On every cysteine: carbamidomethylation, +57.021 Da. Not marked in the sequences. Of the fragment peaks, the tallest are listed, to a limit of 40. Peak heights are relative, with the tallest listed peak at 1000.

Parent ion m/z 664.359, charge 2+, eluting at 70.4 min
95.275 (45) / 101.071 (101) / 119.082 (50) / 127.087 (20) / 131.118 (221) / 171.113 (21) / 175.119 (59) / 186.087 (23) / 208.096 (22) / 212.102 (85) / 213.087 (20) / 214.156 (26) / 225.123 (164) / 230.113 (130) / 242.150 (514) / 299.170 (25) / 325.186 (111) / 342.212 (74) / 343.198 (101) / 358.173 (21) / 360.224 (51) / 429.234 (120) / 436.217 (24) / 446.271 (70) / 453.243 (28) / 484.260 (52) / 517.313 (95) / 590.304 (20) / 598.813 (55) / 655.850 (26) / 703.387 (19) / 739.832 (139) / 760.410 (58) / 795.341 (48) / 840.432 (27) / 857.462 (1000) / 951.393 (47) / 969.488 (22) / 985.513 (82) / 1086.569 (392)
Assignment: IQTQPGWAGTLR
Confidence: secure
Could also be: none found
Modifications: none
Formula: C59H94N18O17
Intensity explained: 79%
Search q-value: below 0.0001
Protein: Phosphate carrier protein, mitochondrial (NEMVEDRAFT_v1g194342, A7SWV8)
Observed mass: 1326.703 Da
Order not fixed by the main ion series: I1-Q2, G9-L11
Ion assignments: y8 857.462; b2 242.150; y10 1086.569; b2-17 225.123; int. QT 230.113; y8(2+) 429.234; b3-18 325.186; Imm-Q 101.071; b3 343.198; y5 517.313; int. QT-18 212.102; y9 985.513; y4 446.271; y1 175.119; y7 760.410; y11-18(2+) 598.813; y9-18(2+) 484.260; b4-18 453.243; y8-17 840.432; a2 214.156; parent-17(2+) 655.850; int. QTQ 358.173; y6 703.387

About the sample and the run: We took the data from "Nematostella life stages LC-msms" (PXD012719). The biological source of the sample is Nematostella vectensis. The peptides result from digestion with trypsin. Fragmentation: HCD; instrument: Q Exactive.